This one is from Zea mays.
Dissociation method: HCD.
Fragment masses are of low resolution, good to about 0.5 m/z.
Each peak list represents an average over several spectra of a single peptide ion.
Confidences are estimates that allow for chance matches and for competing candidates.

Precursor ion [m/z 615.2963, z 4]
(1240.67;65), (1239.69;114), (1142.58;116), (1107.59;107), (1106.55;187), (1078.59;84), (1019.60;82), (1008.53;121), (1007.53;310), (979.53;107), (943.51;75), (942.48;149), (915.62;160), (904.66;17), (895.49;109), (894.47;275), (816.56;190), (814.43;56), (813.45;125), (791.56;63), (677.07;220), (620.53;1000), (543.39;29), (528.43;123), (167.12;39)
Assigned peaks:
620.53,y10++
1007.53,b8
894.47,b7
677.07,y11++
1106.55,b9
942.48,y7
813.45,y6
528.43,y8++
1008.53,b8 isotope
1142.58,y9
1239.69,y10
895.49,b7 isotope
1107.59,b9 isotope
979.53,a8
943.51,y7 isotope
1240.67,y10 isotope
814.43,y6 isotope
543.39,y4-H2O
Matches:
  YRDWESGLVLPSLEDHEQER (prob. 0.90)
Cleavages seen: 8 of 19